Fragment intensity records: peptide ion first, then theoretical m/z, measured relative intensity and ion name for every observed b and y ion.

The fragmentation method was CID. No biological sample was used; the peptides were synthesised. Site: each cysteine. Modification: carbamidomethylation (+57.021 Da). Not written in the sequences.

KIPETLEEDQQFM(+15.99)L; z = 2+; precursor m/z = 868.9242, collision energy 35
1495.662 : 100.0 y12
803.377 : 77.9 b13++
1055.435 : 58.9 y8
1055.526 : 58.9 b9
1458.711 : 58.3 b12
1311.643 : 49.5 b11
682.323 : 43.6 y5
682.413 : 43.6 b6
811.456 : 35.2 b7
940.499 : 32.0 b8
1183.584 : 29.2 b10
426.206 : 22.2 y3
729.859 : 17.6 b12++
797.350 : 17.2 y6
1269.567 : 15.3 y10
926.392 : 15.3 y7
279.137 : 13.5 y2
1168.519 : 9.7 y9
468.282 : 9.3 b4
554.264 : 8.7 y4
569.329 : 5.6 b5
406.232 : 5.5 b7++
656.325 : 2.6 b11++
592.296 : 1.5 b10++
1398.609 : 1.1 y11
242.186 : 0.8 b2
528.266 : 0.7 b9++
1608.746 : 0.5 y13
339.239 : 0.5 b3
1605.746 : 0.2 b13

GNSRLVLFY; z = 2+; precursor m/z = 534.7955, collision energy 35
740.441 : 100.0 b7
887.510 : 91.1 b8
444.259 : 86.0 b8++
329.150 : 85.0 y2
627.357 : 60.5 b6
182.081 : 34.5 y1
442.234 : 30.5 y3
528.289 : 4.5 b5
415.205 : 3.3 b4
897.519 : 2.7 y7
654.386 : 1.7 y5
506.285 : 1.5 y8++
370.724 : 1.1 b7++
810.487 : 0.8 y6
541.302 : 0.6 y4
449.263 : 0.3 y7++
172.072 : 0.2 b2
259.104 : 0.1 b3
314.182 : 0.1 b6++

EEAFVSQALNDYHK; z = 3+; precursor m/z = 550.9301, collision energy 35
587.796 : 100.0 y10++
538.262 : 46.7 y9++
661.330 : 22.4 y11++
696.849 : 18.9 y12++
494.746 : 2.1 y8++
284.172 : 1.2 y2
338.656 : 0.8 y5++
395.198 : 0.5 y6++
259.092 : 0.4 b2
676.305 : 0.3 y5
860.426 : 0.3 y7
752.839 : 0.2 b13++
663.298 : 0.2 b6
447.235 : 0.2 y3
789.389 : 0.1 y6
330.130 : 0.1 b3
477.198 : 0.1 b4
862.394 : 0.1 b8
576.266 : 0.1 b5
562.262 : 0.1 y4
281.635 : 0.1 y4++
1075.517 : 0.1 y9
1204.548 : 0.1 b11
791.357 : 0.1 b7
988.485 : 0.1 y8
224.121 : 0.1 y3++
975.478 : 0.1 b9

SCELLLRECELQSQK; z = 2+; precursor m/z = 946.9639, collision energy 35
1290.582 : 100.0 b10
1290.647 : 100.0 y10
1531.724 : 85.4 b12
1403.666 : 83.2 b11
1403.731 : 83.2 y11
603.281 : 34.8 b5
603.346 : 34.8 y5
872.466 : 31.4 b7
758.911 : 31.3 y12++
1161.539 : 27.6 b9
1001.508 : 27.4 b8
1177.563 : 26.1 y9
1618.756 : 25.2 b13
362.203 : 22.1 y3
892.419 : 21.7 y7
490.197 : 18.2 b4
490.262 : 18.2 y4
1021.462 : 16.6 y8
1746.815 : 14.3 b14
903.448 : 12.3 y14++
873.911 : 10.5 b14++
732.389 : 9.0 y6
377.113 : 8.9 b3
823.433 : 8.8 y13++
645.794 : 8.1 b10++
645.827 : 8.1 y10++
702.336 : 8.1 b11++
702.369 : 8.1 y11++
766.366 : 7.1 b12++
716.365 : 6.3 b6
809.882 : 4.4 b13++
1516.815 : 3.4 y12
589.285 : 2.3 y9++
1645.858 : 1.4 y13
581.273 : 1.2 b9++
275.171 : 1.1 y2
501.258 : 1.0 b8++
436.737 : 0.8 b7++
511.235 : 0.4 y8++

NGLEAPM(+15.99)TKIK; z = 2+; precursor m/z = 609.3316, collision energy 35
933.507 : 100.0 y8
804.465 : 93.8 y7
733.428 : 90.9 y6
285.156 : 49.0 b3
1071.550 : 35.0 b10
552.310 : 30.8 y10++
523.799 : 18.7 y9++
414.198 : 17.8 b4
485.235 : 12.3 b5
467.257 : 11.7 y8++
958.466 : 11.3 b9
260.197 : 7.9 y2
582.288 : 7.0 b6
388.292 : 6.9 y3
830.371 : 5.4 b8
402.736 : 4.7 y7++
489.340 : 4.2 y4
479.737 : 4.1 b9++
729.324 : 3.9 b7
536.279 : 3.8 b10++
1046.591 : 3.6 y9
636.375 : 2.3 y5
172.072 : 1.3 b2
367.217 : 1.0 y6++
1103.613 : 0.8 y10

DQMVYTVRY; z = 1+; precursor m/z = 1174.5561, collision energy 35
1059.529 : 100.0 y8
993.482 : 7.5 b8
375.133 : 1.9 b3
931.471 : 1.8 y7
474.202 : 1.5 b4
701.362 : 1.2 y5
538.298 : 1.1 y4
637.265 : 1.0 b5
800.430 : 0.9 y6
738.313 : 0.9 b6
437.251 : 0.6 y3
837.381 : 0.3 b7
338.182 : 0.3 y2

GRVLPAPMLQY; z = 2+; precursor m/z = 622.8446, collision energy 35
532.308 : 100.0 b10++
594.334 : 50.2 y10++
594.372 : 50.2 b6
468.278 : 46.9 b9++
426.282 : 38.3 b4
935.549 : 34.0 b9
651.317 : 33.0 y5
819.407 : 27.2 y7
1063.608 : 22.6 b10
822.465 : 22.2 b8
932.491 : 12.4 y8
411.736 : 10.0 b8++
310.140 : 8.8 y2
313.198 : 8.4 b3
423.224 : 4.9 y3
523.335 : 4.4 b5
182.081 : 3.4 y1
346.216 : 2.0 b7++
554.264 : 2.0 y4
722.354 : 1.5 y6
691.425 : 1.3 b7
1031.559 : 0.8 y9
214.130 : 0.4 b2
262.171 : 0.1 b5++

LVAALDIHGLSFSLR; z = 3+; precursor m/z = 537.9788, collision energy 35
700.388 : 100.0 y13++
213.160 : 12.0 b2
664.870 : 11.8 y12++
629.351 : 8.9 y11++
515.296 : 7.5 y9++
572.809 : 3.0 y10++
284.197 : 2.3 b3
583.345 : 1.9 b6
355.234 : 1.4 b4
609.336 : 1.4 y5
468.318 : 1.1 b5
502.300 : 1.0 b10++
458.754 : 0.7 y8++
779.441 : 0.7 y7
522.303 : 0.6 y4
375.235 : 0.4 y3
916.500 : 0.3 y8
417.248 : 0.2 b8++
696.429 : 0.2 b7
305.171 : 0.2 y5++
1029.584 : 0.1 y9
445.758 : 0.1 b9++
1003.594 : 0.1 b10
722.420 : 0.1 y6
662.867 : 0.1 b13++
890.509 : 0.1 b9
288.203 : 0.1 y2
545.816 : 0.1 b11++
833.488 : 0.1 b8

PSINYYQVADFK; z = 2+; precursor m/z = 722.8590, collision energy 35
870.436 : 100.0 y7
1147.542 : 75.0 y9
1151.537 : 60.9 b10
1033.499 : 52.7 y8
294.181 : 41.3 y2
1260.626 : 32.6 y10
707.372 : 27.3 y6
480.245 : 25.2 y4
579.314 : 22.5 y5
409.208 : 18.9 y3
575.282 : 18.7 b5
1347.658 : 17.7 y11
965.473 : 14.0 b8
1036.510 : 11.9 b9
412.219 : 11.7 b4
866.404 : 8.7 b7
738.346 : 5.8 b6
630.817 : 4.4 y10++
1298.605 : 4.4 b11
298.176 : 3.9 b3
674.333 : 1.0 y11++
574.275 : 0.7 y9++
517.253 : 0.6 y8++
354.190 : 0.2 y6++
435.721 : 0.1 y7++

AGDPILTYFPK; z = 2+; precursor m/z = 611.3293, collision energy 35
489.787 : 100.0 y8++
978.493 : 39.3 b9
978.566 : 39.3 y8
655.345 : 30.5 y5
567.314 : 26.7 b6
547.300 : 23.7 y9++
768.429 : 20.1 y6
244.093 : 14.6 b3
244.166 : 14.6 y2
391.234 : 13.2 y3
554.297 : 12.9 y4
831.425 : 11.1 b8
454.230 : 11.1 b5
668.361 : 8.2 b7
881.513 : 4.7 y7
1093.593 : 2.3 y9
341.146 : 1.9 b4
575.811 : 1.8 y10++
1075.546 : 1.1 b10
1150.614 : 0.7 y10
441.260 : 0.4 y7++
328.176 : 0.1 y5++

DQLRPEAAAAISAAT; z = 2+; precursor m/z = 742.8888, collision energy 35
683.360 : 100.0 b14++
568.807 : 15.7 b11++
1136.606 : 13.8 b11
647.841 : 12.9 b13++
512.265 : 6.9 b10++
612.323 : 6.4 b12++
1023.522 : 6.1 b10
513.278 : 3.9 b4
952.485 : 3.4 b9
972.500 : 2.8 y11
349.172 : 2.1 y4
1223.638 : 2.0 b12
604.330 : 2.0 y7
881.448 : 2.0 b8
462.256 : 1.8 y5
533.293 : 1.7 y6
1294.675 : 1.3 b13
810.410 : 0.8 b7
476.746 : 0.8 b9++
244.093 : 0.5 b2
610.331 : 0.5 b5
1128.601 : 0.5 y12
621.346 : 0.5 y13++
262.140 : 0.3 y3
1241.685 : 0.2 y13
357.177 : 0.2 b3
441.227 : 0.1 b8++
1365.712 : 0.1 b14

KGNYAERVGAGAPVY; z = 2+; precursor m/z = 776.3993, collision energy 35
1174.596 : 100.0 b12
685.862 : 87.7 b14++
378.202 : 36.4 y3
636.328 : 31.3 b13++
587.802 : 29.8 b12++
1046.538 : 25.7 b10
1423.696 : 20.8 y14
1089.569 : 19.9 y11
918.479 : 18.0 b8
889.489 : 17.1 y9
1018.532 : 16.7 y10
663.310 : 12.7 b6
975.501 : 10.6 b9
819.411 : 10.1 b7
1103.559 : 9.4 b11
1252.632 : 7.1 y12
634.320 : 5.6 y7
1366.675 : 5.6 y13
712.352 : 5.6 y14++
552.283 : 4.7 b11++
733.388 : 4.0 y8
523.773 : 3.0 b10++
534.267 : 2.9 b5
449.239 : 2.9 y4
506.261 : 2.8 y5
577.298 : 2.1 y6
463.230 : 2.1 b4
281.150 : 1.8 y2
445.248 : 1.3 y9++
300.167 : 1.1 b3
488.254 : 1.0 b9++
1370.718 : 0.9 b14
545.288 : 0.9 y11++
509.769 : 0.8 y10++
410.209 : 0.5 b7++
459.743 : 0.5 b8++
683.841 : 0.2 y13++
1271.649 : 0.1 b13

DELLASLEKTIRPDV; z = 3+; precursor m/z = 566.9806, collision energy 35
727.932 : 100.0 y13++
614.848 : 65.2 y11++
671.390 : 60.1 y12++
700.399 : 37.8 y6
791.428 : 26.6 b14++
245.077 : 26.2 b2
733.914 : 23.6 b13++
358.161 : 20.8 b3
542.282 : 14.1 b5
471.245 : 13.8 b4
579.330 : 13.2 y10++
792.454 : 11.0 y14++
486.267 : 10.7 y4
500.271 : 8.9 b9++
479.272 : 8.7 y8++
871.441 : 6.8 b8
599.351 : 6.1 y5
300.179 : 5.5 y5++
629.314 : 5.3 b6
330.166 : 4.5 y3
742.398 : 4.5 b7
607.337 : 4.2 b11++
685.388 : 3.4 b12++
414.751 : 2.0 y7++
233.113 : 1.6 y2
828.494 : 1.6 y7
1100.583 : 1.0 b10
999.536 : 0.6 b9
957.536 : 0.1 y8
1213.667 : 0.1 b11
1454.858 : 0.1 y13
1157.652 : 0.1 y10

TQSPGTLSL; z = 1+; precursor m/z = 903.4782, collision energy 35
587.340 : 100.0 y6
674.372 : 47.9 y7
685.352 : 28.4 b7
772.384 : 14.6 b8
572.267 : 3.0 b6
490.287 : 0.7 y5
471.220 : 0.7 b5
433.266 : 0.3 y4
317.146 : 0.3 b3
414.198 : 0.3 b4
802.430 : 0.2 y8
332.218 : 0.1 y3